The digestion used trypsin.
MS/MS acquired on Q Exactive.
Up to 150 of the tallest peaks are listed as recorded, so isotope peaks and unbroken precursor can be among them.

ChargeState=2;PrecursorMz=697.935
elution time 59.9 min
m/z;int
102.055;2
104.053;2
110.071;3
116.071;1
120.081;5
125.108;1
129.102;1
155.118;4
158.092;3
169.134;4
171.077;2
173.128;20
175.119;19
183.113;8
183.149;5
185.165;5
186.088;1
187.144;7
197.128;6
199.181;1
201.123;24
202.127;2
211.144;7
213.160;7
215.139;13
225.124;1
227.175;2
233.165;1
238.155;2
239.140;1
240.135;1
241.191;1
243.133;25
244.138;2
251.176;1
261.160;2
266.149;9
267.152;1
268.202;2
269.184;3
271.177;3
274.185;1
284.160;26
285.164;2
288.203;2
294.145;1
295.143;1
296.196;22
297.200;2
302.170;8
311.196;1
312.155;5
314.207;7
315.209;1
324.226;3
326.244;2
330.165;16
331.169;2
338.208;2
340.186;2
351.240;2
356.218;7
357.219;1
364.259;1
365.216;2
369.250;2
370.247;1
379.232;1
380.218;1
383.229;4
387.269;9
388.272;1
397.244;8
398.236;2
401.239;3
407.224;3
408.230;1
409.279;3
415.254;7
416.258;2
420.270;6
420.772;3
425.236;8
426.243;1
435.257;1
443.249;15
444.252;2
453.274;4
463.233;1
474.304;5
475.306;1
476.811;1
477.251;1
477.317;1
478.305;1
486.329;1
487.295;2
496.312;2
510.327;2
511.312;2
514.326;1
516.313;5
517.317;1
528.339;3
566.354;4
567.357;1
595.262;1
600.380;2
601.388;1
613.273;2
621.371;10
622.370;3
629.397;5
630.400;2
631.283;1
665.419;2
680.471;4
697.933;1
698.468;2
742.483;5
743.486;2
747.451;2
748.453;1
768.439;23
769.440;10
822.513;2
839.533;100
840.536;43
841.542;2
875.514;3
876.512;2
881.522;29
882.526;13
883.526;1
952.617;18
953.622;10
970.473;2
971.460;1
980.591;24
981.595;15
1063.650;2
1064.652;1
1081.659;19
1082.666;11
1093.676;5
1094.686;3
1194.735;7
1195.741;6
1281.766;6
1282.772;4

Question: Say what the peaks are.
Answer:
102.055,imm E
158.092,y1-NH3
173.128,a2
175.119,y1
183.113,b2-H2O
183.149,internal-LP-CO
185.165,internal-LV-CO
199.181,internal-LL-CO
201.123,b2
202.127,b2 iso1
211.144,internal-LP
213.160,internal-LV
215.139,internal-IE-CO
225.124,internal-IE-H2O
227.175,internal-LL
243.133,internal-IE
244.138,internal-IE iso1
274.185,y2
296.196,b3-H2O
297.200,b3-H2O iso1
312.155,internal-SIE-H2O
314.207,b3
315.209,b3 iso1
324.226,internal-LPL
330.165,internal-SIE
331.169,internal-SIE iso1
338.208,internal-IEL-H2O
340.186,internal-ELP
356.218,internal-IEL
357.219,internal-IEL iso1
370.247,y3-NH3
387.269,y3
388.272,y3 iso1
415.254,a4
416.258,a4 iso1
420.270,y7++
420.772,y7++ iso1
425.236,b4-H2O
426.243,b4-H2O iso1
443.249,b4
444.252,b4 iso1
476.811,y8++
477.317,y8++ iso1
516.313,y4
517.317,y4 iso1
566.354,internal-PLLEL
567.357,internal-PLLEL iso1
629.397,y5
630.400,y5 iso1
665.419,internal-PLLELV
697.933,precursor++
742.483,y6
743.486,y6 iso1
822.513,y7-NH3
839.533,y7
840.536,y7 iso1
841.542,y7 iso2
952.617,y8
953.622,y8 iso1
1063.650,y9-H2O
1064.652,y9-H2O iso1
1081.659,y9
1082.666,y9 iso1
1194.735,y10
1195.741,y10 iso1
1281.766,y11
1282.772,y11 iso1

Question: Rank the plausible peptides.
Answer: LSIELPLLELVR
Probability: 0.99

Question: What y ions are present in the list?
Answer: y1, y2, y3, y4, y5, y6, y7, y8, y9, y10 and y11.

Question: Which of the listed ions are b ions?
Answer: b2, b3 and b4.

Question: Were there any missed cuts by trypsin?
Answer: Missed cleavages: none.